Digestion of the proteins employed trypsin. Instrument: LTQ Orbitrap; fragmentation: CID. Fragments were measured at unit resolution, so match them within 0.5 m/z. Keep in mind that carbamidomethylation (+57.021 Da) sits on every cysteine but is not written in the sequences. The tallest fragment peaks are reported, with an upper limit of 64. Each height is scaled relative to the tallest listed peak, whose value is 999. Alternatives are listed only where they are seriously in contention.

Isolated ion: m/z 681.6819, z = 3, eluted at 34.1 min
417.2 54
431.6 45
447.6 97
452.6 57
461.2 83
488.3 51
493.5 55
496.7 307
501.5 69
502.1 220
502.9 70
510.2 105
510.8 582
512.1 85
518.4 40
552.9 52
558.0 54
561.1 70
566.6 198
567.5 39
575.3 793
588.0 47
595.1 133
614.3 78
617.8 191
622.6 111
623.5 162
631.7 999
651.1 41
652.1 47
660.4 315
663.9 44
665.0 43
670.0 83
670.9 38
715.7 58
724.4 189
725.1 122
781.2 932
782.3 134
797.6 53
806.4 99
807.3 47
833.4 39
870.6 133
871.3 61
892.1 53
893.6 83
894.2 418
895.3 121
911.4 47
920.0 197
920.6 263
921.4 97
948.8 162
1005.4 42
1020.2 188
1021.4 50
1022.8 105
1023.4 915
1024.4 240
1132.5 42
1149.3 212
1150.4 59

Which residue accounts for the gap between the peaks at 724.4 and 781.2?
The distance between the peaks is 56.8, which fits the residue mass of glycine (G), 57.0.

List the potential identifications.
FIREFNNVELGEYEVGK (prob. 0.99)

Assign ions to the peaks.
b3 = 417.2, y8^2 = 447.6, b7^2 = 461.2, b8^2 = 510.8, y9^2 = 512.1, b9^2 = 575.3, y5 = 595.1, b10-H2O^2 = 622.6, b10^2 = 631.7, b11^2 = 660.4, y6 = 724.4, b12^2 = 725.1, y7 = 781.2, y7 M+1 = 782.3, b13^2 = 806.4, b14^2 = 870.6, y8 = 894.2, y8 M+1 = 895.3, b15^2 = 920.6, b7 = 921.4, b16^2 or y16^2 = 948.8, b8 = 1020.2, y9 = 1023.4, y9 M+1 = 1024.4, b9 = 1149.3, b9 M+1 = 1150.4

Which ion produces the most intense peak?
m/z 631.7, ion b10^2, the first 10 residues (FIREFNNVEL), charge 2+.